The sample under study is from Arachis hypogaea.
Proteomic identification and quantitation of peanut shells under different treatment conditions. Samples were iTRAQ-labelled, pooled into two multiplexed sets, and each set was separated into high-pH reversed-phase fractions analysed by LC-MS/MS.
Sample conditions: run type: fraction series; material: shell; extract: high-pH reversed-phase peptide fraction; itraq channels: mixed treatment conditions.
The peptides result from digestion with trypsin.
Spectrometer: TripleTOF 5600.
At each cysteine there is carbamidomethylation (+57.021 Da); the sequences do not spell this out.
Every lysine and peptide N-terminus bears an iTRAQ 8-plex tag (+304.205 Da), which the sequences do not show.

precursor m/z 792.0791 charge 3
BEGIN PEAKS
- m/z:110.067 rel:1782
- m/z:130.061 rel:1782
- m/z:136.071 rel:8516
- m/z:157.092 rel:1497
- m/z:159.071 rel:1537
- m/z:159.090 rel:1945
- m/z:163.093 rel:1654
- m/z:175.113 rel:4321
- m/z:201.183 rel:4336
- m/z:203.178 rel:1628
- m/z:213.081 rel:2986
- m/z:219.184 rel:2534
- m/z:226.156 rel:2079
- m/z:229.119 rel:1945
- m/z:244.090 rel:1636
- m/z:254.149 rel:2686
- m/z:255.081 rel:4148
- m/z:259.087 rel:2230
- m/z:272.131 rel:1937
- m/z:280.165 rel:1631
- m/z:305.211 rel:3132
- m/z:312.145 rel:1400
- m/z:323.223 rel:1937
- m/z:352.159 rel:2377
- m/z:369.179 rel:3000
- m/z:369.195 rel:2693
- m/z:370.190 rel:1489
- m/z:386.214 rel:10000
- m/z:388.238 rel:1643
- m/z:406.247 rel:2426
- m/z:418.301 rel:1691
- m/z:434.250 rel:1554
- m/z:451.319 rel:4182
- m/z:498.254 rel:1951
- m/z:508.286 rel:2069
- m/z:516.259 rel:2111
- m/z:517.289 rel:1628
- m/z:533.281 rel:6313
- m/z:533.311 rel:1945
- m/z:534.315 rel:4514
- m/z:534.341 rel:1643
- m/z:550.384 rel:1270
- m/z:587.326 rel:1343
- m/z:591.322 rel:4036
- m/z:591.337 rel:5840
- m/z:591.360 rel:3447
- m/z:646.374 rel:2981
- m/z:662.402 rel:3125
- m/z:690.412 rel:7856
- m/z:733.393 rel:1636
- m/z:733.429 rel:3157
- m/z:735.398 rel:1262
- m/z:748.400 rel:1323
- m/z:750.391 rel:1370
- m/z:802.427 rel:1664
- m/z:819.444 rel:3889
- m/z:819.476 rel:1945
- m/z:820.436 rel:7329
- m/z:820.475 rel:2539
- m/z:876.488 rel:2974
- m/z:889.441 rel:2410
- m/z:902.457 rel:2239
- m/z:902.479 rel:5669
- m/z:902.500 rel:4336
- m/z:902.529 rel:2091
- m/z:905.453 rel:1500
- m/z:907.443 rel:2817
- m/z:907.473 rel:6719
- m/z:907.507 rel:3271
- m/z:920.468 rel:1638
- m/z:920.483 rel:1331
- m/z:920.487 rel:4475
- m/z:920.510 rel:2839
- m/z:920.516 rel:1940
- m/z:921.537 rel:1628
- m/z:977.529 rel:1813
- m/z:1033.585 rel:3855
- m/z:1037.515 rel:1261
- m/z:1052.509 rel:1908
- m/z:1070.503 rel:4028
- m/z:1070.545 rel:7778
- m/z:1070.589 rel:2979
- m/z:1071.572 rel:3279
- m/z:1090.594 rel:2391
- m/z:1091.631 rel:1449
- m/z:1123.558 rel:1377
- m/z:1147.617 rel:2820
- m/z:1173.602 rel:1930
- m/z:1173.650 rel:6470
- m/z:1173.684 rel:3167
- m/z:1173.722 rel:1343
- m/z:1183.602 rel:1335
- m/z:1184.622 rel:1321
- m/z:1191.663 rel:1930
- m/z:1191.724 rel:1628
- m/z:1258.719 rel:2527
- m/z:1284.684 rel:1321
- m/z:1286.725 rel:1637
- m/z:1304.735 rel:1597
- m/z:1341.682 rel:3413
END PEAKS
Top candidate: TQGVETLGTIYSSSLFPNR
Certainty: almost certain, 99%
Close rivals: none found
Elemental formula: C98[13C]7H168N27[15N]O34
Bond coverage: 15 of 18
Neutral mass: 2373.215 Da
Peak identities: 272.13 [y2-NH3], 305.21 [intact tag], 369.20 [y3-NH3], 386.21 [y3], 516.26 [y4-NH3], 517.29 [b2-NH3], 533.28 [y4], 534.32 [b2], 591.34 [b3], 646.37 [y5], 690.41 [b4], 733.39 [y6], 802.43 [b5-NH3], 819.44 [b5], 820.44 [y7], 889.44 [y8-H2O], 902.48 [b6-H2O], 907.47 [y8], 920.51 [b6], 1033.59 [b7], 1052.51 [y9-H2O], 1070.55 [y9], 1090.59 [b8], 1173.65 [b9-H2O], 1183.60 [y10], 1191.66 [b9], 1284.68 [y11], 1286.73 [b10-H2O], 1304.74 [b10], 1341.68 [y12]